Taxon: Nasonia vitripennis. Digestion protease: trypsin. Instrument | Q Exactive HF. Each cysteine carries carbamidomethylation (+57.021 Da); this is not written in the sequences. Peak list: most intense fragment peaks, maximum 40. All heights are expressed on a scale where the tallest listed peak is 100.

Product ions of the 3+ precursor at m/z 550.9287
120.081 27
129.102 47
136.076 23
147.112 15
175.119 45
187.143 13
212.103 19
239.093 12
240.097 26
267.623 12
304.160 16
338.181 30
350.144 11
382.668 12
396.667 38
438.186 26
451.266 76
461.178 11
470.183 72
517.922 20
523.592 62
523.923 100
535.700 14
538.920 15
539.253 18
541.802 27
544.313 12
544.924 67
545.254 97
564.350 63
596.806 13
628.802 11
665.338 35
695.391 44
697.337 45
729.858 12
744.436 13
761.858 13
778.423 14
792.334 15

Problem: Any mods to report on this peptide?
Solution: Yes, specifically oxidation on M7.

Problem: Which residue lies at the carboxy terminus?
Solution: Arginine, i.e. R.

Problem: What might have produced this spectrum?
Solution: QEHREEM(+15.99)MLLYR
Confidence: fairly high, 95%

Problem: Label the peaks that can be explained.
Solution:
- 136.076: Y immonium
- 175.119: y1
- 240.097: b2-H2O
- 267.623: b4-NH3++
- 338.181: y2
- 396.667: b6-NH3++
- 451.266: y3
- 470.183: b7-NH3++
- 535.700: b8-NH3++
- 544.924: precursor-H2O+++
- 545.254: precursor-NH3+++
- 564.350: y4
- 596.806: y9-CH4SO++
- 628.802: y9++
- 665.338: y10-CH4SO++
- 695.391: y5
- 697.337: y10++
- 729.858: y11-CH4SO++
- 761.858: y11++
- 778.423: y6-CH4SO

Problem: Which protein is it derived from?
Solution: Uncharacterized protein (100118531, A0A7M6UVR8), residues 102 to 113 (not unique: other genes encoding it, 1).

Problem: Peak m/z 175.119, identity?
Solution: m/z 175.119: y1, the last residue (R), charge 1+.